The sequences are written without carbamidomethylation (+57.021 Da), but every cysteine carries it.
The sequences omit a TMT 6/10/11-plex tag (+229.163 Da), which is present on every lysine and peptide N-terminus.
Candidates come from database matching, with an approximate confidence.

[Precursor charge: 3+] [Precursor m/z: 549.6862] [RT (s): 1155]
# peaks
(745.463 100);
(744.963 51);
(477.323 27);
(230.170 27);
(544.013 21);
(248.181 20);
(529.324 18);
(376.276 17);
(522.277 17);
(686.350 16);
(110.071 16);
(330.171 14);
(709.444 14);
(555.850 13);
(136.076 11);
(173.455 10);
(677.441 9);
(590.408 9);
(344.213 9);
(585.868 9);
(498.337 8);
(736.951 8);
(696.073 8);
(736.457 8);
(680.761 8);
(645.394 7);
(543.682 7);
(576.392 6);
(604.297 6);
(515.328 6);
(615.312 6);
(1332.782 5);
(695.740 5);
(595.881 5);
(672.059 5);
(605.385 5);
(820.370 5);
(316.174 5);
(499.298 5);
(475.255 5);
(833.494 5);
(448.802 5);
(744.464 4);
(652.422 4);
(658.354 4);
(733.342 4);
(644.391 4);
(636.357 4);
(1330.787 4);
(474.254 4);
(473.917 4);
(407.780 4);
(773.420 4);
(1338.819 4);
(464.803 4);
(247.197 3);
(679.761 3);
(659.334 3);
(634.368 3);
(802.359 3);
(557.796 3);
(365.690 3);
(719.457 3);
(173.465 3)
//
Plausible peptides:
  NLKNEITK | 99%
Mods: only the fixed ones; Formula: C65[13C]12H134N15[15N]3O20; Theoretical neutral mass: 1646.0335 Da; Precursor mass error: +2.0 ppm; Matched intensity: 26%; From protein: Coatomer subunit alpha (COPA, P53621); Location: 439-446; Taxon: Homo sapiens; Precursor neutral mass: 1646.037 Da; Order taken from the database: none
Fragment ions:
- 230.170: intact tag
- 344.213: b1
- 376.276: y1
- 407.780: b3++
- 464.803: b4++
- 477.323: y2
- 529.324: b5++
- 543.682: p-H2O+++
- 544.013: p-NH3+++
- 585.868: b6++
- 590.408: y3
- 595.881: y6++
- 652.422: y7++
- 719.457: y4
- 833.494: y5

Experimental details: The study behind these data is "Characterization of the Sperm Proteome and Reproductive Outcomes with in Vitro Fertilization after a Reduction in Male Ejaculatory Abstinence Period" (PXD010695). Material from Homo sapiens was analysed. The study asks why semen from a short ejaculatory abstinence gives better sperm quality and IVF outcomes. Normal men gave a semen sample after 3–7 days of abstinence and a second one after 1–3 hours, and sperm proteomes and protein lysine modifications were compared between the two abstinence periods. Recorded for this sample: material: sperm from semen; clinical group: normal. Protease: trypsin. Which instrument and fragmentation? Orbitrap Fusion and HCD.